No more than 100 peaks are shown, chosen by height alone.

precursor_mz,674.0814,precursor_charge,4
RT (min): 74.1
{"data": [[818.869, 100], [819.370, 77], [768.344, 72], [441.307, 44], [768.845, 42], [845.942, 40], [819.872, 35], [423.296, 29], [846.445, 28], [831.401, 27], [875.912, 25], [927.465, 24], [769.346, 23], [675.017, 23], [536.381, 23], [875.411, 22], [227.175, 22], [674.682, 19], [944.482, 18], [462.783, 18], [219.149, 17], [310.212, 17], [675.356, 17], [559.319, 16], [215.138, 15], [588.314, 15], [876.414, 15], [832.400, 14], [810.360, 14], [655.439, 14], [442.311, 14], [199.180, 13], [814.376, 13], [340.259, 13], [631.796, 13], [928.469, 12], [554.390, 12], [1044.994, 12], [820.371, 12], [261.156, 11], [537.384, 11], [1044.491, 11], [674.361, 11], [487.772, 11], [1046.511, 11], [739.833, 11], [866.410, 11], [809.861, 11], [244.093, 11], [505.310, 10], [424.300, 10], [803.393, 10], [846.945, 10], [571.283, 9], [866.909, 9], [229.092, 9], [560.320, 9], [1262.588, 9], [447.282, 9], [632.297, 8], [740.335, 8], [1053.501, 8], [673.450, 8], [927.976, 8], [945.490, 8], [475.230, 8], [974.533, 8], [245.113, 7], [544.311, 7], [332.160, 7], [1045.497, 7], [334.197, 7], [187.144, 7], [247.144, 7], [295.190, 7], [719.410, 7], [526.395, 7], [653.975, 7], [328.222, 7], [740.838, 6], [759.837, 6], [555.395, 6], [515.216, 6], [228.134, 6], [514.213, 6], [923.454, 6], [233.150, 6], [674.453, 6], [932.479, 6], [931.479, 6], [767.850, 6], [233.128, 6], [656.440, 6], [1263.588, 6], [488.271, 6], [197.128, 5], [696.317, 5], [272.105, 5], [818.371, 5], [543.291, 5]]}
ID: VFNNIGADLLTGSESEN(deam)KEDGLQNK
Match probability: 99%
Mods: deamidation on N17 | Elemental formula: C113H181N31O45 | Error: +5.1 ppm | Explained intensity: 64% | From protein: SCY1-like protein 2 (SCYL2, Q6P3W7) | Organism: Homo sapiens
Marked peaks: 187.144 int(LT-CO), 197.128 int(LT-H2O), 199.180 int(LL-CO), 215.138 int(LT), 219.149 a2, 227.175 int(LL), 228.134 int(NI), 229.092 int(NN), 244.093 int(GAD), 247.144 b2, 261.156 y2, 310.212 int(LLT-H2O), 328.222 int(LLT), 475.230 b4, 559.319 y5, 560.320 a5, 571.283 b5-NH3, 588.314 b5, 631.796 y11^2, 632.297 y11^2 isotope, 696.317 y12^2, 739.833 y13^2, 740.335 y13^2 isotope, 740.838 y13^2 2nd isotope, 759.837 y14-NH3^2, 768.344 y14^2, 768.845 y14^2 isotope, 769.346 y14^2 2nd isotope, 803.393 y7, 809.861 y15-H2O^2, 810.360 y15-NH3^2, 814.376 b8-NH3, 818.869 y15^2, 819.370 y15^2 isotope, 819.872 y15^2 2nd isotope, 820.371 y15^2 3rd isotope, 831.401 b8, 832.400 b8 isotope, 866.410 y16-H2O^2, 866.909 y16-H2O^2 isotope, 875.411 y16^2, 875.912 y16^2 isotope, 876.414 y16^2 2nd isotope, 927.465 b9-NH3, 928.469 b9-NH3 isotope, 931.479 y8, 932.479 y8 isotope, 944.482 b9, 945.490 b9 isotope, 1044.491 y20-H2O^2, 1044.994 y20-H2O^2 isotope, 1045.497 y20-H2O^2 2nd isotope, 1046.511 y9, 1053.501 y20^2, 1262.588 y11, 1263.588 y11 isotope

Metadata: The material is from Homo sapiens. Experimental condition: strain: A549; material: cells; treatment: TNF-alpha; extract: FLAG-TNF receptor complex pull-down, in-gel digestion; method: SILAC labelling; fraction: 3. Digested with trypsin. Fragment ions were generated by HCD.